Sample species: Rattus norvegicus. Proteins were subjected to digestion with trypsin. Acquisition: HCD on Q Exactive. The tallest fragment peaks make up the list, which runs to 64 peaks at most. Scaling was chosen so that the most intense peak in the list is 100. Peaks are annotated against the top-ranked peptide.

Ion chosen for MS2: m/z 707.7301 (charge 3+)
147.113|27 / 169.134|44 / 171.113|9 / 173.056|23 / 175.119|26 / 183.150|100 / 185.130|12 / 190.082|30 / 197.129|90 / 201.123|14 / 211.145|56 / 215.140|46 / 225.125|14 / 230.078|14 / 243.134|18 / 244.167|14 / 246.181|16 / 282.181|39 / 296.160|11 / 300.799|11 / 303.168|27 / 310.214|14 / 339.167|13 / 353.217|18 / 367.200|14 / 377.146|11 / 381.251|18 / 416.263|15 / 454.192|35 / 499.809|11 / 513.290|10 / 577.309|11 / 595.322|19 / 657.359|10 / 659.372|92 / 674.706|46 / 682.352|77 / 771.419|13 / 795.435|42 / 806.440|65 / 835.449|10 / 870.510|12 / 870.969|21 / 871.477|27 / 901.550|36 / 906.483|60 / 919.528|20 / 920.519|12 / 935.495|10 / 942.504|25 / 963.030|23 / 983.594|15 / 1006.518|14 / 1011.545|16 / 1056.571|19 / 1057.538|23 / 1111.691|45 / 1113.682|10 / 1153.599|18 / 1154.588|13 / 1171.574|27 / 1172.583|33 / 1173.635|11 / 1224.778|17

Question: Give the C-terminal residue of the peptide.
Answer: Lysine, written K.

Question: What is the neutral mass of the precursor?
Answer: (m/z − 1.00728) × 3 = 2120.168 Da.

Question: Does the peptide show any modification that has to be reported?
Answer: No, none.

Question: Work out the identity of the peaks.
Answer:
y6 659.372
b2 197.129
y7 806.440
y16++ 906.483
y18+++ 674.706
a2 169.134
int PIA 282.181
y1 147.113
y15++ isotope 871.477
y17++ 963.030
y15++ 870.969
y8 919.528
y9 1056.571
b4 381.251
int PIAA 353.217
y2 246.181
y18++ 1011.545
b3 310.214
y13++ 771.419
y14++ 835.449
y11++ 657.359

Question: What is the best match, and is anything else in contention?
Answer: VPIAAQLDKEHLFPTSQVK, probability 0.99